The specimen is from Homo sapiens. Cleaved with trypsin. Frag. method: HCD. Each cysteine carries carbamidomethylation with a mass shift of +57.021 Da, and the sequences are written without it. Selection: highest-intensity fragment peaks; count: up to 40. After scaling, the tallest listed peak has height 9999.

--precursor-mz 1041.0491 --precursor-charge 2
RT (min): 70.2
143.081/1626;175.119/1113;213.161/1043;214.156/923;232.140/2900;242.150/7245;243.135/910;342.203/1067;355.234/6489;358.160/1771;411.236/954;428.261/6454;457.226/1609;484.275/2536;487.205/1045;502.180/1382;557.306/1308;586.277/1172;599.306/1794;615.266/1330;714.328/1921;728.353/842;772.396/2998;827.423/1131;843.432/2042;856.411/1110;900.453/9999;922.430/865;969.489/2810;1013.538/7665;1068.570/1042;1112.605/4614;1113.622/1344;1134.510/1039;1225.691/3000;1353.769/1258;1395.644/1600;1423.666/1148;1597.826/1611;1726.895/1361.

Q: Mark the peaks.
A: 175.119: y1 +R, 232.140: y2 +G, 428.261: y4 +PV, 557.306: y5 +E, 772.396: y7 +SQ, 843.432: y8 +A, 900.453: y9 +G, 1013.538: y10 +L, 1112.605: y11 +V, 1225.691: y12 +L, 1597.826: y15 +DEQ, 143.081: b1 +(+43.01)-V, 242.150: b2 +V, 355.234: b3 +I, 484.275: b4 +E, 599.306: b5 +D, 728.353: b6 +E, 856.411: b7 +Q, 969.489: b8 +L, 1068.570: b9 +V, 411.236: y4-NH3, 214.156: a2, 213.161: VI internal, 243.135: IE internal, 342.203: VIE internal, 358.160: IED internal, 457.226: VIED internal, 487.205: IEDE internal, 502.180: EDEQ internal

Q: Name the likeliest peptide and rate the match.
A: (+43.01)-VVIEDEQLVLGASQEPVGR
How sure: 0.99

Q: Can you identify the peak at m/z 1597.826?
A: The annotation at m/z 1597.826 is y15, which stands for the last 15 residues (DEQLVLGASQEPVGR), charge 1+.